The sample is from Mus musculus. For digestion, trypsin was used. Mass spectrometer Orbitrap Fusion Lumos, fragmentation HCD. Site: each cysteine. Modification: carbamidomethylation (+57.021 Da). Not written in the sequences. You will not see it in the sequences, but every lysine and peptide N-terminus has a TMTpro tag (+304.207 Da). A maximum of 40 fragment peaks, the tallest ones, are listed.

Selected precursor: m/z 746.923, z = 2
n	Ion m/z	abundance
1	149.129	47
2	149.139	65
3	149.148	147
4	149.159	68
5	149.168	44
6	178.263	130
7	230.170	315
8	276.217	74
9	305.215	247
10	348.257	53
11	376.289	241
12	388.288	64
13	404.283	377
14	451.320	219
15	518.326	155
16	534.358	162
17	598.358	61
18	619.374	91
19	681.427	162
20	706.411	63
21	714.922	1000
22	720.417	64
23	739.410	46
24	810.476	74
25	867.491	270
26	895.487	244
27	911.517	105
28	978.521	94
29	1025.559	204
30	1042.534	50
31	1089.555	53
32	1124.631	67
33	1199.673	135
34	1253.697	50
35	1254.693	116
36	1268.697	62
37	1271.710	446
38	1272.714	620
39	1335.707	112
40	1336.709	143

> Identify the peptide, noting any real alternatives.
1. VNTEFM[+15.9949]K (near certain)

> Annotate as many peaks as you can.
305.22 whole tag
376.29 a1
404.28 b1
451.32 y1
518.33 b2
534.36 y2-CH4SO
598.36 y2
619.37 b3
681.43 y3-CH4SO
714.92 precursor-CH4SO++
867.49 a5
895.49 b5
911.52 y5-CH4SO
978.52 b6-CH4SO
1025.56 y6-CH4SO
1089.56 y6

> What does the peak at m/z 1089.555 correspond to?
m/z 1089.555 represents y6, namely the last 6 residues (NTEFMK), charge 1+.

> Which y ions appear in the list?
y1, y2 and y6.

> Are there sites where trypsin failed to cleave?
Zero missed sites.

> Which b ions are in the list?
b1, b2, b3 and b5.